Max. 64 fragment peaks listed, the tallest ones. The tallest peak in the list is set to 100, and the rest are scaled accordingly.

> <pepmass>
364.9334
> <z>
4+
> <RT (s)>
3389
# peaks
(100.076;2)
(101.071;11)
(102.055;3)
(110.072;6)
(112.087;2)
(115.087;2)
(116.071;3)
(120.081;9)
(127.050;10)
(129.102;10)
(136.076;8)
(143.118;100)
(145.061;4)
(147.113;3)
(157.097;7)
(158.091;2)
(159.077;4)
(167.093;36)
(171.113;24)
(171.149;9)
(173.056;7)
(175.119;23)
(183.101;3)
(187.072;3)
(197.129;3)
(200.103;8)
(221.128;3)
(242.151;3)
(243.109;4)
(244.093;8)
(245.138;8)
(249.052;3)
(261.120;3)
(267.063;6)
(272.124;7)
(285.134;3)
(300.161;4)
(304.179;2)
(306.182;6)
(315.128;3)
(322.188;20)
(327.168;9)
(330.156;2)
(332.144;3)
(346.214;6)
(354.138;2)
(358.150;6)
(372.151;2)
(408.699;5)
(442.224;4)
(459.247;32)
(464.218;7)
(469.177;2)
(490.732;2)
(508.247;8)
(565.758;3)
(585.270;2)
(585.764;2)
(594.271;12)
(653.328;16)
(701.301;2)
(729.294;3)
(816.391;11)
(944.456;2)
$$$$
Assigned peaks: 175.119 is y1+, 322.188 is y2+, 459.247 is y3+, 653.328 is y4+, 327.168 is y4++, 816.391 is y5+, 408.699 is y5++, 944.456 is y6+, 508.247 is y7++, 565.758 is y8++, 594.271 is y9++, 171.113 is b2+, 158.091 is y1-NH3+, 304.179 is y2-H2O+, 464.218 is y6-NH3++, 585.270 is y9-H2O++, 585.764 is y9-NH3++, 490.732 is b9-H2O++, 143.118 is a2+, 129.102 is internal VG-CO, 145.061 is internal GD-CO, 157.097 is internal VG, 159.077 is internal DA-CO, 173.056 is internal GD, 187.072 is internal DA, 200.103 is internal AQ, 244.093 is internal GDA, 272.124 is internal VGD, 285.134 is internal HF, 315.128 is internal DAQ, 330.156 is internal YH(+57.02)-CO, 332.144 is internal H(+57.02)H, 358.150 is internal YH(+57.02), 372.151 is internal GDAQ, 101.071 is immonium Q, 110.072 is immonium H, 112.087 is immonium R-NH3, 120.081 is immonium F, 136.076 is immonium Y
Proposed sequence: AVVGDAQYH(+57.02)HFR
Match confidence: 90%
Alternatives: none
PTMs: carbamidomethylation on H9
Molecular formula: C65H93N21O18
Precursor error: +2.6 ppm
Matched intensity: 75%
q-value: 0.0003
Source protein: Galectin-7 (LGALS7, P47929)
Location: 100-111
Species: Homo sapiens
Precursor neutral mass: 1455.704 Da
Order not shown by the fragments: A1-V2

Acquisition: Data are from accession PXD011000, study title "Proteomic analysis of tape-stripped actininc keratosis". In terms of species, the sample is from Homo sapiens. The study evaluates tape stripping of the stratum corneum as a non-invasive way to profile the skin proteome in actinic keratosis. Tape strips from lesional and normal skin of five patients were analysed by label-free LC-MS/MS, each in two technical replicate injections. Tape-stripped stratum corneum; RapiGest extraction with sonication and heating, TCEP reduction, iodoacetamide alkylation, trypsin digestion, Oasis HLB desalting; label-free LC-MS/MS on Q Exactive. Sample conditions: material: skin stratum corneum (tape strip); clinical group: normal skin. Protein cleavage by trypsin. Instrument used: Q Exactive. Fragmentation used: HCD.